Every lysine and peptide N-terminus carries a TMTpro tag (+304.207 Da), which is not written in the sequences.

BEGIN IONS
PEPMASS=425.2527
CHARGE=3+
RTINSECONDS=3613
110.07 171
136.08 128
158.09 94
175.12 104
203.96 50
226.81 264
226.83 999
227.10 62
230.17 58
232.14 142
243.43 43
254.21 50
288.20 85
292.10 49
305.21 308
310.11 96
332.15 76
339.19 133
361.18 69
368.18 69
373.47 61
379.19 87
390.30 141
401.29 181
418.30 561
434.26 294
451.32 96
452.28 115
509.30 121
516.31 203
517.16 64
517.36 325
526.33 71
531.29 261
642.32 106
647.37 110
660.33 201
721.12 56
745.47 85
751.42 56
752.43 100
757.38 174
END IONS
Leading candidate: LVPEGIEGR, probability 0.99
Modifications: only the fixed ones
Elemental formula: C50[13C]7H97N13[15N]2O17
Monoisotopic mass: 1272.7362 Da
Error: +0.0 ppm
Matched intensity: 39%
Measured neutral mass: 1272.736 Da
Peaks accounted for:
175.12: y1
232.14: y2
361.18: y3
531.29: y5
660.33: y6
757.38: y7
379.19: y7 2+
418.30: b1
517.36: b2
158.09: y1-NH3
642.32: y6-H2O
390.30: a1
305.21: cleaved tag

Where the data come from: The proteins were cleaved with trypsin. MS used: Orbitrap Fusion Lumos.